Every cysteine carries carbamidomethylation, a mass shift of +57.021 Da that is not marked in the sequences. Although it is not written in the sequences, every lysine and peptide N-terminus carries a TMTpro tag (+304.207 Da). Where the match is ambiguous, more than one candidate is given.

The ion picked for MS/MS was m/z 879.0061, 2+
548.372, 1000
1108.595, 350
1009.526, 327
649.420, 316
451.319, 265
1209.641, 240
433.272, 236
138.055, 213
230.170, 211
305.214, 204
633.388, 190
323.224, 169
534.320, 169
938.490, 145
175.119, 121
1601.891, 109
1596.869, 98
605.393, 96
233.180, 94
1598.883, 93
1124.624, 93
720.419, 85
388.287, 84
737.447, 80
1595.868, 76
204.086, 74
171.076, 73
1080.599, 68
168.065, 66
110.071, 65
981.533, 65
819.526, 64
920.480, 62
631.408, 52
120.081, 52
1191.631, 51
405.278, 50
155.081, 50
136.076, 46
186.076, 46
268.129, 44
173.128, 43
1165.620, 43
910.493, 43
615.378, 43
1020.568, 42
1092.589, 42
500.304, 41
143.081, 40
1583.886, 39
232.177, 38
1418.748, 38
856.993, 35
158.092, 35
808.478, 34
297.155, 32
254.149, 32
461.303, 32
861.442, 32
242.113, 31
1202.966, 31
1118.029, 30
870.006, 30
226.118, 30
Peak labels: 305.214 is intact tag, 405.278 is a1, 433.272 is b1, 451.319 is y1, 534.320 is b2, 548.372 is y2, 605.393 is a3, 615.378 is b3-H2O, 631.408 is y3-H2O, 633.388 is b3, 649.420 is y3, 720.419 is b4, 819.526 is y5, 870.006 is precursor-H2O^2+, 910.493 is a5, 920.480 is b5-H2O, 938.490 is b5, 981.533 is a6, 1009.526 is b6, 1020.568 is y6-NH3, 1080.599 is a7, 1108.595 is b7, 1124.624 is y7, 1191.631 is b8-H2O, 1209.641 is b8
Best candidate: QTVSW[Dioxidation]AVTPK (prob. 0.90)
Mass error: -2.3 ppm
Explained intensity: 63%
Bond coverage: 9 of 9
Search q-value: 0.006

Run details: Sampled organism(s): Homo sapiens. The protease used was trypsin. Spectra from Orbitrap Exploris 480, fragmentation method HCD.